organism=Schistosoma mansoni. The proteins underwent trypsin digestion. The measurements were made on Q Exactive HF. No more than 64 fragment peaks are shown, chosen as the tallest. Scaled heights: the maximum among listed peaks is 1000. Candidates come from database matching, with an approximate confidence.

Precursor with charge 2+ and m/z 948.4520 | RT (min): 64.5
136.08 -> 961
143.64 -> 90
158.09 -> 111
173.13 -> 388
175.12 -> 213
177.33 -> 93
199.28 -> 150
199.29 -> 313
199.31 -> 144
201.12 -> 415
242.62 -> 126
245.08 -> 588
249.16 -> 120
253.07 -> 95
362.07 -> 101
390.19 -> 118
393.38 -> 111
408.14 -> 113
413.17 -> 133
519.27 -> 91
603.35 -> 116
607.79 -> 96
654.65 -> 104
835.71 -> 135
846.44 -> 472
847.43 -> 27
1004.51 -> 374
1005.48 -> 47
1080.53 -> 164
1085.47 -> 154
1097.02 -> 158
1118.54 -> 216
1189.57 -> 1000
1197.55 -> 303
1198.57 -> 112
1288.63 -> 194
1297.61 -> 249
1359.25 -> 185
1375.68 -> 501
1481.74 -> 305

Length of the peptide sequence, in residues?
The peptide has 17 residues.

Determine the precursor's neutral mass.
1894.889 Da = 2 × (m/z − 1.00728).

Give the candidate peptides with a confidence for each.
{"EDYISVANNTADDIISR": "99%"}

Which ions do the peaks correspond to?
175.12: y1
603.35: y5
1004.51: y9
1118.54: y10
1189.57: y11
1288.63: y12
1375.68: y13
245.08: b2
408.14: b3
158.09: y1-17
173.13: internal IS-28
201.12: internal IS
136.08: Imm-Y

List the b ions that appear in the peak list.
b2 and b3.